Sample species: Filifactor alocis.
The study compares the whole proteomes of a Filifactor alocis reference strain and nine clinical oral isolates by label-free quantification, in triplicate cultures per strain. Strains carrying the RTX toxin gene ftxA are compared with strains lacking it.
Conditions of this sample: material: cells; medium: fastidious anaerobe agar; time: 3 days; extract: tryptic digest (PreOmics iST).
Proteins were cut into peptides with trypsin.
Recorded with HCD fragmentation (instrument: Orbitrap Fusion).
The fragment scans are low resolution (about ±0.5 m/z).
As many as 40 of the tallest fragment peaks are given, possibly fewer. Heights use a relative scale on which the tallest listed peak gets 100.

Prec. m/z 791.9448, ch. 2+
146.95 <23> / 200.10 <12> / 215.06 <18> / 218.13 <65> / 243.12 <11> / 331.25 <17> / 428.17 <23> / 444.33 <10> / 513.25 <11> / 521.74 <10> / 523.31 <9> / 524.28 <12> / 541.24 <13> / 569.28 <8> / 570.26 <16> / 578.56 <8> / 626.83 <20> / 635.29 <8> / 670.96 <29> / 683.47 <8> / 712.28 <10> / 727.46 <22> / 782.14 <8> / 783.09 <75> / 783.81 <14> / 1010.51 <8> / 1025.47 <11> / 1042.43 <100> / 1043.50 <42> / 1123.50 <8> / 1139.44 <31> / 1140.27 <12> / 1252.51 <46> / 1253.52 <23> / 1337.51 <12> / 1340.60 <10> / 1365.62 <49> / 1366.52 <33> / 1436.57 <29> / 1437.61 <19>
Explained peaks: 146.95 -> y1 +K, 218.13 -> y2 +A, 331.25 -> y3 +I, 444.33 -> y4 +L, 1042.43 -> y9, 521.74 -> y9^2+, 578.56 -> y10^2+ +I, 635.29 -> y11^2+ +N, 1340.60 -> y12 +A, 670.96 -> y12^2+, 727.46 -> y13^2+ +L, 243.12 -> b2 +EL, 428.17 -> b4 +AN, 541.24 -> b5 +I, 1010.51 -> b9, 1139.44 -> b10 +E, 570.26 -> b10^2+, 1252.51 -> b11 +L, 1365.62 -> b12 +I, 683.47 -> b12^2+, 1436.57 -> b13 +A, 200.10 -> y2-H2O, 1025.47 -> y9-NH3, 569.28 -> y10-H2O^2+, 523.31 -> b5-H2O, 524.28 -> b5-NH3, 215.06 -> a2, 513.25 -> a5, 783.09 -> precursor-H2O^2+, 783.81 -> precursor-NH3^2+, 1043.50 -> y9 M+1, 1140.27 -> b10 M+1, 1253.52 -> b11 M+1, 1366.52 -> b12 M+1, 1437.61 -> b13 M+1
Call: ELANIPSREELIAK 99%
Elemental formula: C69H119N19O23 | Calculated monoisotopic mass: 1581.8726 Da | Intensity explained: 94% | Neutral mass: 1581.875 Da | Stretches of unproven order: P6-E9